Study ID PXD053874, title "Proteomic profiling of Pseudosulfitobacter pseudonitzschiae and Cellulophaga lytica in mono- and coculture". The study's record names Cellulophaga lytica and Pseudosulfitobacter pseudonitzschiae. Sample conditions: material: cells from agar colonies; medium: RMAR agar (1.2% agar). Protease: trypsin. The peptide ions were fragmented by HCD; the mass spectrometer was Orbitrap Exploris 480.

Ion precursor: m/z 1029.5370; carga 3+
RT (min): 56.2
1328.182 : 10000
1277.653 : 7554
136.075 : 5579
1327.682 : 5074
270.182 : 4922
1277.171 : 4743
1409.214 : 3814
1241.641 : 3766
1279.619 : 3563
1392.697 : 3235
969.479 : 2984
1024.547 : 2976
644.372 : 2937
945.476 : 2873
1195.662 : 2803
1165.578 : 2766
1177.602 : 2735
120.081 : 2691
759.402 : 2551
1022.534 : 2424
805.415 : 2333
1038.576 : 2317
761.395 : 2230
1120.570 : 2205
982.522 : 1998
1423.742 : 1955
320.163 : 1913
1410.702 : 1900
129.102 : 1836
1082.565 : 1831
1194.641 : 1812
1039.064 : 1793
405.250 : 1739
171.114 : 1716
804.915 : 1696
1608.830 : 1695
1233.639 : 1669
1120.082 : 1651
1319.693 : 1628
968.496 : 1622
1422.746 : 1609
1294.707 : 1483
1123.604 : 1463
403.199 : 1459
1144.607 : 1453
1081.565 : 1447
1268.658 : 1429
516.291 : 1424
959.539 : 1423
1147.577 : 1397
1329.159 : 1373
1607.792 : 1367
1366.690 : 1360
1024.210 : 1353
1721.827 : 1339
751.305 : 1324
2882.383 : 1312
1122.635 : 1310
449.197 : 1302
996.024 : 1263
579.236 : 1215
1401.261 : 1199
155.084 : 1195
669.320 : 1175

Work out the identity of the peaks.
644.372 = y5; 759.402 = y6 +D; 945.476 = y7 +W; 1165.578 = y9 +GY; 1279.619 = y10 +N; 1392.697 = y11 +L; 1607.792 = y13 +SK; 1038.576 = y17(2+); 1120.082 = y18(2+) +Y; 1177.602 = y19(2+) +D; 1241.641 = y20(2+) +Q; 1277.171 = y21(2+) +A; 1327.682 = y22(2+) +T; 1409.214 = y23(2+) +Y; 171.114 = b2 +LG; 270.182 = b3 +V; 1366.690 = b12; 1268.658 = y21-NH3(2+); 516.291 = b5-H2O; 320.163 = internal GVY; 136.075 = Imm-Y; 1328.182 = y22(2+) isotope

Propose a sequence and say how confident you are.
LGVYTAQDYIEILSKLNGYWDIENLR (0.99)